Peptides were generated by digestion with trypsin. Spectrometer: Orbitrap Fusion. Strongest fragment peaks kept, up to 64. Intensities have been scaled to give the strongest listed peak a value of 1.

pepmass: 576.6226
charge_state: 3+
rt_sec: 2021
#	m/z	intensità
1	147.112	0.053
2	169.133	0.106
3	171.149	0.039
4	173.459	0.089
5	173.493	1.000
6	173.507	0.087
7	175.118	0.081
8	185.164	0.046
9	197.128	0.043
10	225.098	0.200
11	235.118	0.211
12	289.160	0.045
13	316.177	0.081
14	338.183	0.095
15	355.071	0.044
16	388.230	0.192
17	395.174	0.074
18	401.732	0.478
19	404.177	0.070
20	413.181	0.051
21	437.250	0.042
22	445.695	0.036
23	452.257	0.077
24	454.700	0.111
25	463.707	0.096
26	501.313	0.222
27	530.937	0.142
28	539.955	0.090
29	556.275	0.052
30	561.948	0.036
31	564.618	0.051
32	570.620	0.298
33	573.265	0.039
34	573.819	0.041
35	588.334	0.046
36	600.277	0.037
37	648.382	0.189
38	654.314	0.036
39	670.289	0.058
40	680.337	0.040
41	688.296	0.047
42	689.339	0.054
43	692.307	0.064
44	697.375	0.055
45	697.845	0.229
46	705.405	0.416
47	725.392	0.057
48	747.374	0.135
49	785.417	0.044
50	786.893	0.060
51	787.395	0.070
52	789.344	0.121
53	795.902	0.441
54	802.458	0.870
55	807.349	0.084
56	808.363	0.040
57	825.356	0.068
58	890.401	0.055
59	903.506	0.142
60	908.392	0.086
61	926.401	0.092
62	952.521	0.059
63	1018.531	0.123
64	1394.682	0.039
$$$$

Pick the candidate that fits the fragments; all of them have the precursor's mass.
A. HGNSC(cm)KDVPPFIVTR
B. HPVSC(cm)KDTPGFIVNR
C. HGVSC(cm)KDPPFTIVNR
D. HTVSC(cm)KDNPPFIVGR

B. b and y ions matched in the spectrum: 2 for A, 21 for B, 6 for C and 3 for D.

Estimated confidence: very strong, 99%
Assignments:
175.12 → y1 +R
289.16 → y2 +N
388.23 → y3 +V
501.31 → y4 +I
648.38 → y5 +F
705.41 → y6 +G
802.46 → y7 +P
401.73 → y7²⁺
903.51 → y8 +T
452.26 → y8²⁺
1018.53 → y9 +D
573.82 → y10²⁺ +K
1394.68 → y12 +SC(cm)
697.85 → y12²⁺
747.37 → y13²⁺ +V
795.90 → y14²⁺ +P
530.94 → y14³⁺
235.12 → b2 +HP
825.36 → b7
413.18 → b7²⁺
926.40 → b8 +T
463.71 → b8²⁺
786.89 → y14-H2O²⁺
787.40 → y14-NH3²⁺
316.18 → b3-H2O
807.35 → b7-H2O
404.18 → b7-H2O²⁺
908.39 → b8-H2O
454.70 → b8-H2O²⁺
570.62 → prec-H2O³⁺
169.13 → PV-CO internal
197.13 → PV internal
688.30 → PVSC(cm)KD internal